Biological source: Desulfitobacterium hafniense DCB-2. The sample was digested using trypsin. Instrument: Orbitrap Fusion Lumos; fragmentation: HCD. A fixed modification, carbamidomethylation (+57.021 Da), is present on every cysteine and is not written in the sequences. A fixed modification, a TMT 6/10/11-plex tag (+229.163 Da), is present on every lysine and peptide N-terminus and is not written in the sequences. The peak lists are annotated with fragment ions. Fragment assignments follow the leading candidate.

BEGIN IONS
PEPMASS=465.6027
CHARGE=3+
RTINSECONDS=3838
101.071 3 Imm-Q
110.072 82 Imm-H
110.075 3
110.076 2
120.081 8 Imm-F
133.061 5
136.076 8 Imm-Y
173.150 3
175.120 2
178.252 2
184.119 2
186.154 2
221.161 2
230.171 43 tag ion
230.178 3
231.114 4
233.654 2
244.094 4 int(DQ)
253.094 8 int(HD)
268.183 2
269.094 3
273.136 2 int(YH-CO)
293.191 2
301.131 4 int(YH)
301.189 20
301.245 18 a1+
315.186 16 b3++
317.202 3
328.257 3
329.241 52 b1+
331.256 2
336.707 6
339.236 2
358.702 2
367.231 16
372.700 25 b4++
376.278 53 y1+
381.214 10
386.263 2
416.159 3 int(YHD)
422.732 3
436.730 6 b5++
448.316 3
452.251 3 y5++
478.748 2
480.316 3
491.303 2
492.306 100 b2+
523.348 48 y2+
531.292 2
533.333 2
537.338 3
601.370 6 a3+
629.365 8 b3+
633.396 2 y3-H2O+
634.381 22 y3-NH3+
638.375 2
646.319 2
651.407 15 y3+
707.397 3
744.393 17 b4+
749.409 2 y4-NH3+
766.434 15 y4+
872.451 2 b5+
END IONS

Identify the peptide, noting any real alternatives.
VYHDQFK
Confidence: very high

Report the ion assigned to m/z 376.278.
m/z 376.278 corresponds to y1+, i.e. the last residue (K), charge 1+.